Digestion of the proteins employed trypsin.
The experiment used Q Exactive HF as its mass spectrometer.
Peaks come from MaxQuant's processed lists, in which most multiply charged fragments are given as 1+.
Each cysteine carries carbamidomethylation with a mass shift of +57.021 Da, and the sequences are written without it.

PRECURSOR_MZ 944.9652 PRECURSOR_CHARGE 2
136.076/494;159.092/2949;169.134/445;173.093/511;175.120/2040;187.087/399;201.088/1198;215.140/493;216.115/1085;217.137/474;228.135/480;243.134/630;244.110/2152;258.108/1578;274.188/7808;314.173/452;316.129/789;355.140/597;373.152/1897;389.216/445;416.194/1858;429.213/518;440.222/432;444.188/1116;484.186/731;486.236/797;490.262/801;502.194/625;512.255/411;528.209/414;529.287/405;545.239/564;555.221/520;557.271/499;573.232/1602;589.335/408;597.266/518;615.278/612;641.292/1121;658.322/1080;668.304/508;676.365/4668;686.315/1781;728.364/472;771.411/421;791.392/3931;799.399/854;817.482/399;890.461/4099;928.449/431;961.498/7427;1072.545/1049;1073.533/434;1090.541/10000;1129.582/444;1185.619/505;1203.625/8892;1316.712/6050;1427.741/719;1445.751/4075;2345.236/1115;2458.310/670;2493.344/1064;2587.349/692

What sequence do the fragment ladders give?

The precursor has m/z 944.9652 and charge 2+, which gives a neutral mass of 1887.916 Da.

The y series is read from the C-terminus and starts from water plus a proton (19.018):
y1 175.120: +156.102 = R
y2 274.188: +99.068 = V
y3 389.216: +115.028 = D
y4 490.262: +101.046 = T
y5 589.335: +99.073 = V
y6 676.365: +87.030 = S
y7 791.392: +115.027 = D
y8 890.461: +99.069 = V
y9 961.498: +71.037 = A
y10 1090.541: +129.043 = E
y11 1203.625: +113.084 = L/I
y12 1316.712: +113.087 = L/I
y13 1445.751: +129.039 = E
Step from the final y ion to the whole peptide (MH+): 443.17 = residues not identified by this step

Starting from a proton (1.007), the b series reads from the N-terminus:
b2 201.088: +200.081 = possibly A + E (order not shown)
b3 258.108: +57.020 = G
b4 444.188: +186.080 = W
b5 573.232: +129.044 = E
b6 686.315: +113.083 = L/I
b7 799.399: +113.084 = L/I
b8 928.449: +129.050 = E

Together the steps give {200.081}GWELLEAVDSVTDVR, with each open stretch written as its mass. Any L could be I.

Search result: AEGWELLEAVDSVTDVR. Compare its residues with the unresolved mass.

AE accounts for the 200.081 gap (calc. 200.080).
Its calculated mass is 1887.921 Da, and the precursor gives 1887.916.

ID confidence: 99%
What each peak is: imm W 159.092; a2+ 173.093; y1+ 175.120; b2+ 201.088; int. EL-CO 215.140; int. GW-CO 216.115; int. EL 243.134; int. GW 244.110; b3+ 258.108; y2+ 274.188; int. LEA 314.173; int. WE 316.129; int. EGW-H2O 355.140; int. EGW 373.152; y3+ 389.216; a4+ 416.194; int. WEL 429.213; b4+ 444.188; int. GWEL 486.236; y4+ 490.262; int. EGWE 502.194; a5+ 545.239; b5-H2O+ 555.221; b5+ 573.232; y5+ 589.335; a6+ 658.322; b6-H2O+ 668.304; y6+ 676.365; b6+ 686.315; a7+ 771.411; y7+ 791.392; b7+ 799.399; y8+ 890.461; b8+ 928.449; y9+ 961.498; y10+ 1090.541; y11-H2O+ 1185.619; y11+ 1203.625; y12+ 1316.712; y13-H2O+ 1427.741; y13+ 1445.751